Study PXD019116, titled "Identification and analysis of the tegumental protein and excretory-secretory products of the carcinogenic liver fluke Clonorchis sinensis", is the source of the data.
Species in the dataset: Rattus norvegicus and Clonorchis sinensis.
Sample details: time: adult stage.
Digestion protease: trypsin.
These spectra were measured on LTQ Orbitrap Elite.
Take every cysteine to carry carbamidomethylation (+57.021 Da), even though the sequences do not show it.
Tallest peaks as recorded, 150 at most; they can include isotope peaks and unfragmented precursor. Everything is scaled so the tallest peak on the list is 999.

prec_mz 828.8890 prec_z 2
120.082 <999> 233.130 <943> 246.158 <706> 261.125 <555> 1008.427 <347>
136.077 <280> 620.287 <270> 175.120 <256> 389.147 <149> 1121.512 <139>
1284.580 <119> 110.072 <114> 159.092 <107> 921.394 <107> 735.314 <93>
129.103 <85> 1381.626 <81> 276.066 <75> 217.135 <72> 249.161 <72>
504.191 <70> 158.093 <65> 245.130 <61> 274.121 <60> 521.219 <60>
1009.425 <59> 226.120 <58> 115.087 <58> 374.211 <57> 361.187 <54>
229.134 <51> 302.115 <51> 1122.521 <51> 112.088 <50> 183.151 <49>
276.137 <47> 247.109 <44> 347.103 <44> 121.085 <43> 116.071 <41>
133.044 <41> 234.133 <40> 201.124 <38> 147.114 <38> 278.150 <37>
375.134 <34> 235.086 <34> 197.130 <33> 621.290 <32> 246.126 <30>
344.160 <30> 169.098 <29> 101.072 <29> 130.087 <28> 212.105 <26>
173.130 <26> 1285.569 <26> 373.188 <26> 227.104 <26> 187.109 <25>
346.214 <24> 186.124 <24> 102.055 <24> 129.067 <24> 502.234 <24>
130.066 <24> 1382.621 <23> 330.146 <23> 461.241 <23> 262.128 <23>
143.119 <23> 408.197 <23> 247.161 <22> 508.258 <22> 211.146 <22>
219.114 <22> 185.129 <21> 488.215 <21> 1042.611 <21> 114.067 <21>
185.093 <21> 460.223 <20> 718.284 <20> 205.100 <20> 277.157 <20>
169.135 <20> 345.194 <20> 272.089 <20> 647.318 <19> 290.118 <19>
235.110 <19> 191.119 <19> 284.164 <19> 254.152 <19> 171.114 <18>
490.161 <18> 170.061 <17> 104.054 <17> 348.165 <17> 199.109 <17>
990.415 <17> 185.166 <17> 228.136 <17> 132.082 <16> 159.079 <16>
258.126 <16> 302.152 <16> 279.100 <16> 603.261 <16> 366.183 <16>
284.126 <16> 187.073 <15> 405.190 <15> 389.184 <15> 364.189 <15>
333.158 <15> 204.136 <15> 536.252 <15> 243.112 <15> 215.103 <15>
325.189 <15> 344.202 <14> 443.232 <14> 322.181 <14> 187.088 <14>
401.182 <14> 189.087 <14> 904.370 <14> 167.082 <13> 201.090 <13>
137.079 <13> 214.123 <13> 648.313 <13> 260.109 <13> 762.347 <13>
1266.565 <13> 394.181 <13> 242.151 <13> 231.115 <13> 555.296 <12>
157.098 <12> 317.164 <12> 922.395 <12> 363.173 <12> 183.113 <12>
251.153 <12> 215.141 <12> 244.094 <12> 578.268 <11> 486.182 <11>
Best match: AGFPYISWDVCDAR (99%)
PTMs: only the fixed ones; Molecular formula: C75H105N19O22S; Theoretical neutral mass: 1655.7402 Da; Precursor error: +14.0 ppm; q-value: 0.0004; Protein's organism: Clonorchis sinensis; Order not fixed by the main ion series: A1-G2
Peak labels:
m/z 101.072: a2+
m/z 112.088: imm R-NH3
m/z 120.082: imm F
m/z 121.085: imm F iso1
m/z 129.067: b2+
m/z 133.044: imm C(cam)
m/z 136.077: imm Y
m/z 137.079: imm Y iso1
m/z 158.093: y1-NH3+
m/z 159.079: internal DA-CO
m/z 159.092: imm W
m/z 173.130: internal IS-CO
m/z 175.120: y1+
m/z 183.113: internal IS-H2O
m/z 187.073: internal DA
m/z 187.109: internal DV-CO
m/z 201.124: internal IS
m/z 205.100: internal GF
m/z 215.103: internal DV
m/z 217.135: internal FP-CO
m/z 229.134: y2-NH3+
m/z 233.130: internal PY-CO
m/z 234.133: internal PY-CO iso1
m/z 245.130: internal FP
m/z 246.126: internal SW-CO
m/z 246.158: y2+
m/z 247.161: y2+ iso1
m/z 249.161: internal YI-CO
m/z 258.126: b3-H2O+
m/z 260.109: internal VC
m/z 261.125: internal PY
m/z 262.128: internal PY iso1
m/z 274.121: internal SW
m/z 276.066: internal CD
m/z 276.137: b3+
m/z 277.157: internal YI
m/z 302.115: internal WD
m/z 302.152: internal GFP
m/z 344.160: y3-NH3+
m/z 345.194: a4+
m/z 347.103: internal CDA
m/z 361.187: y3+
m/z 364.189: internal YIS
m/z 373.188: b4+
m/z 374.211: internal PYI
m/z 375.134: internal DVC
m/z 389.147: internal SWD
m/z 401.182: internal WDV
m/z 408.197: internal FPY
m/z 461.241: internal PYIS
m/z 488.215: internal SWDV
m/z 490.161: internal DVCD
m/z 502.234: internal ISWD
m/z 504.191: y4-NH3+
m/z 508.258: a5+
m/z 521.219: y4+
m/z 536.252: b5+
m/z 603.261: y5-NH3+
m/z 620.287: y5+
m/z 621.290: y5+ iso1
m/z 718.284: y6-NH3+
m/z 735.314: y6+
m/z 762.347: internal PYISWD
m/z 904.370: y7-NH3+
m/z 921.394: y7+
m/z 922.395: y7+ iso1
m/z 990.415: y8-H2O+
m/z 1008.427: y8+
m/z 1009.425: y8+ iso1
m/z 1121.512: y9+
m/z 1122.521: y9+ iso1
m/z 1266.565: y10-H2O+
m/z 1284.580: y10+
m/z 1381.626: y11+
m/z 1382.621: y11+ iso1